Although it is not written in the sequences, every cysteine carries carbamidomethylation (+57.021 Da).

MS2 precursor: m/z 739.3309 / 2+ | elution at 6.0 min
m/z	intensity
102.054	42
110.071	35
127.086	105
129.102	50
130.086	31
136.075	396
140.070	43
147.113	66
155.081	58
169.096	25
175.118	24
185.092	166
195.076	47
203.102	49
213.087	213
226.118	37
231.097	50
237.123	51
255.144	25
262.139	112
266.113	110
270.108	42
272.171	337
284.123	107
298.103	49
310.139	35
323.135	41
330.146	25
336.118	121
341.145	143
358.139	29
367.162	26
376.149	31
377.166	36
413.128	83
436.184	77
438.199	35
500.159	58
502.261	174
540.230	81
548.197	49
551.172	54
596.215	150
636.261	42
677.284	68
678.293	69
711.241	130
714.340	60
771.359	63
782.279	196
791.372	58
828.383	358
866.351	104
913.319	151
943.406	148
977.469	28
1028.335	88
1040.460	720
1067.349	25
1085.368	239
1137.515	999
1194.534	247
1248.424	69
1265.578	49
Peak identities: 1137.52 -> y11; 1040.46 -> y10; 828.38 -> y8; 272.17 -> y2; 1194.53 -> y12; 213.09 -> b2; 502.26 -> y4; 185.09 -> a2; 943.41 -> y9; 341.15 -> b4; 266.11 -> b3-H2O; 284.12 -> b3; 127.09 -> internal GP-CO; 540.23 -> internal PDTEP; 771.36 -> y7; 714.34 -> y6; 155.08 -> internal GP; 231.10 -> internal TE; 203.10 -> internal TE-CO; 1265.58 -> y13; 195.08 -> b2-H2O; 102.05 -> Imm-E; 270.11 -> internal PDG; 323.14 -> b4-H2O; 226.12 -> internal PAG; 438.20 -> b5; 310.14 -> internal PPD; 367.16 -> internal GPPD; 169.10 -> internal PA; 255.14 -> y2-NH3; 175.12 -> y1
Putative IDs:
1) DPAGPPDGGPDTEPR, 99%
Modifications: none
Molecular formula: C61H92N18O25
Theoretical neutral mass: 1476.6481 Da
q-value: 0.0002
Precursor neutral mass: 1476.647 Da
Order taken from the database: D1-P2, P10-D11, T12-E13

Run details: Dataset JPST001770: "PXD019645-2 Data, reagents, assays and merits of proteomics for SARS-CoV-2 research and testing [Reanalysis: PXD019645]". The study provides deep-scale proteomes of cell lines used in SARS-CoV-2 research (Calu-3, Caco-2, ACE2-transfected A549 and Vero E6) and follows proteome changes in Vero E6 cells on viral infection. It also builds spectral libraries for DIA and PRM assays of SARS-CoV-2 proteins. Proteolysis: trypsin. Spectrometer: Orbitrap Fusion Lumos.